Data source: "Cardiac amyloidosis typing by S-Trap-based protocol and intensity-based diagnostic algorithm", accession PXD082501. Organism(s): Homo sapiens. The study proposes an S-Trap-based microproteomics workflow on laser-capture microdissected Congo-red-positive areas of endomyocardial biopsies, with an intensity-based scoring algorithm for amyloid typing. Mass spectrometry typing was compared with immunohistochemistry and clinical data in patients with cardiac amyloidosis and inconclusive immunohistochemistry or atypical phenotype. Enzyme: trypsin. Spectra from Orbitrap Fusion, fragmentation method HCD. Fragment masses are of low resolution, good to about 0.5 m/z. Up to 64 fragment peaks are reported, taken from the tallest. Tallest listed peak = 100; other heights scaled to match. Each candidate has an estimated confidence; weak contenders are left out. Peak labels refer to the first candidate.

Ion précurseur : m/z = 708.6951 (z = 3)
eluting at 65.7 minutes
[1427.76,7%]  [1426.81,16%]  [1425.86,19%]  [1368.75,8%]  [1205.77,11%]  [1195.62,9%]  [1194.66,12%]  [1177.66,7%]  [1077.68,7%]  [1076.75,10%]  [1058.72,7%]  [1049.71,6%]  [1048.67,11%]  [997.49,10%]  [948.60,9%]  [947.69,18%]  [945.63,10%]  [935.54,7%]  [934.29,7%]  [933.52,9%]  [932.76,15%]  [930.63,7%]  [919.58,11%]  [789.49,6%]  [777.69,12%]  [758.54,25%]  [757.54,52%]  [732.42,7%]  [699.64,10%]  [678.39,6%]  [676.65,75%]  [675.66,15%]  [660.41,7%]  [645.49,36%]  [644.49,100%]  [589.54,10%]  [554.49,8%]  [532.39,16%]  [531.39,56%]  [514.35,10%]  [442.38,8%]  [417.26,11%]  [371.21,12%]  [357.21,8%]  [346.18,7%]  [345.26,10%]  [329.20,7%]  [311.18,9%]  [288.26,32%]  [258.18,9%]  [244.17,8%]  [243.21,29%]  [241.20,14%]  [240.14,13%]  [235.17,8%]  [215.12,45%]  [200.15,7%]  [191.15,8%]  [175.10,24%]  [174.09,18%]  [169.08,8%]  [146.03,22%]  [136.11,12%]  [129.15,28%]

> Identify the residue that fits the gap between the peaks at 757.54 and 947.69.
Gap: 190.15 | Match: tryptophan (W) with oxidation to kynurenine | Residue mass: 190.07

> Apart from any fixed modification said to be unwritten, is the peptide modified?
Yes; oxidation to kynurenine on W11.

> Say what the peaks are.
- y1 +R, 175.10
- y2 +I, 288.26
- y3 +E, 417.26
- y4 +N, 531.39
- y5 +L, 644.49
- y6 +L, 757.54
- y7 +W[Trp->Kynurenin], 947.69
- y8 +E, 1076.75
- y9 +E, 1205.77
- y10 +Y, 1368.75
- y11 +G, 1425.86
- y12 2+ +K, 777.69
- b2 +LE, 243.21
- b3 +Q, 371.21
- b4 +A, 442.38
- b9, 1048.67
- b10 +E, 1177.66
- b10 2+, 589.54
- y4-NH3, 514.35
- y7-NH3, 930.63
- y8-H2O, 1058.72
- y15-H2O 2+, 932.76
- a2, 215.12
- imm. Y, 136.11
- y4 iso1, 532.39
- y5 iso1, 645.49
- y6 iso1, 758.54
- y7 iso1, 948.60
- b9 iso1, 1049.71
- y8 iso1, 1077.68
- y11 iso1, 1426.81

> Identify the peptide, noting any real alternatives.
LEQAEKGYEEW[Trp->Kynurenin]LLNEIR
Estimated confidence: 0.90

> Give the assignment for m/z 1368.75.
Assignment for m/z 1368.75: y10, i.e. the last 10 residues (YEEWLLNEIR), charge 1+.

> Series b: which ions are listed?
b2, b3, b4, b9 and b10.

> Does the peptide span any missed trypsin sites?
Missed cleavage count: 1; located after K6.